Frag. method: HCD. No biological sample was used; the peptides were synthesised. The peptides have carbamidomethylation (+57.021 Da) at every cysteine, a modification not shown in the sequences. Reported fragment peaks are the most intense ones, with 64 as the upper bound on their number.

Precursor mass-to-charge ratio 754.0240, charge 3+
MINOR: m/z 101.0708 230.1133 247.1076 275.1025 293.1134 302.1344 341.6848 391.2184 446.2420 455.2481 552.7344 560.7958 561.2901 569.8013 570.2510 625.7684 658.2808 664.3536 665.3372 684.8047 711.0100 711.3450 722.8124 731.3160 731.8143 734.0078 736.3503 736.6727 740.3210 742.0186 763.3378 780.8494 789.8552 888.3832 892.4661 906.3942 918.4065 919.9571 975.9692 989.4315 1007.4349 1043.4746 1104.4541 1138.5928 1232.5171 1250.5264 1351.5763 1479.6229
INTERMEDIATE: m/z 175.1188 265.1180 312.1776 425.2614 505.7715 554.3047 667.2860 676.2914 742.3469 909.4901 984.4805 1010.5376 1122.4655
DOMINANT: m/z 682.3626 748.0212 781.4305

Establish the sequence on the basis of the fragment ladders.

Neutral precursor mass: 2259.050 Da, from m/z 754.0240 at charge 3+.

y series from the C-terminal end, starting value H2O + H+ (19.018):
y1 175.1188: +156.1010 = R
y2 312.1776: +137.0588 = H
y3 425.2614: +113.0838 = L/I
y4 554.3047: +129.0433 = E
y5 682.3626: +128.0579 = Q
y6 781.4305: +99.0679 = V
y7 909.4901: +128.0596 = Q
y8 1010.5376: +101.0475 = T
y9 1138.5928: +128.0552 = Q
The gap from the last y ion to the whole peptide (MH+) is 1121.46, which corresponds to a gap that this step does not resolve

From a start of one proton (1.007), the b ions read from the N-terminal end:
b2 293.1134: +292.1061 = a gap, perhaps E + Y
b? 906.3942: +613.2808 = a gap that this step does not resolve
b? 1007.4349: +101.0407 = T
b? 1122.4655: +115.0306 = D
b? 1250.5264: +128.0609 = Q
b? 1351.5763: +101.0499 = T
b? 1479.6229: +128.0466 = Q

From these steps alone: [292.1061 Da][613.2808 Da]TDQTQVQELHR. L stands for leucine or isoleucine, which have the same mass.

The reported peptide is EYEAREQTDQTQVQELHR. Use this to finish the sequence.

292.1061 Da is EY, whose residues add up to 292.106.
613.2808 Da is EAREQ, whose residues add up to 613.282.
Whole peptide: calculated 2259.052 Da, measured 2259.050.

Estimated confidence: 99%
Peak identities: 175.1188 y(1)+; 312.1776 y(2)+; 425.2614 y(3)+; 554.3047 y(4)+; 682.3626 y(5)+; 341.6848 y(5)++; 781.4305 y(6)+; 391.2184 y(6)++; 909.4901 y(7)+; 455.2481 y(7)++; 1010.5376 y(8)+; 505.7715 y(8)++; 1138.5928 y(9)+; 569.8013 y(9)++; 919.9571 y(15)++; 984.4805 y(16)++; 711.0100 y(17)+++; 293.1134 b(2)+; 906.3942 b(7)+; 1007.4349 b(8)+; 1122.4655 b(9)+; 1250.5264 b(10)+; 625.7684 b(10)++; 1351.5763 b(11)+; 676.2914 b(11)++; 1479.6229 b(12)+; 740.3210 b(12)++; 789.8552 b(13)++; 918.4065 b(15)++; 1043.4746 b(17)++; 664.3536 y(5)-H2O+; 665.3372 y(5)-NH3+; 892.4661 y(7)-NH3+; 446.2420 y(7)-H2O++; 560.7958 y(9)-H2O++; 561.2901 y(9)-NH3++; 975.9692 y(16)-NH3++; 275.1025 b(2)-H2O+; 888.3832 b(7)-H2O+; 989.4315 b(8)-H2O+; 1104.4541 b(9)-H2O+; 552.7344 b(9)-H2O++; 1232.5171 b(10)-H2O+; 667.2860 b(11)-H2O++; 731.3160 b(12)-H2O++; 731.8143 b(12)-NH3++; 780.8494 b(13)-H2O++; 265.1180 a(2)+; 748.0212 precursor-H2O+++; 230.1133 internal QT; 101.0708 imm Q; 711.3450 y(17)+++ M+1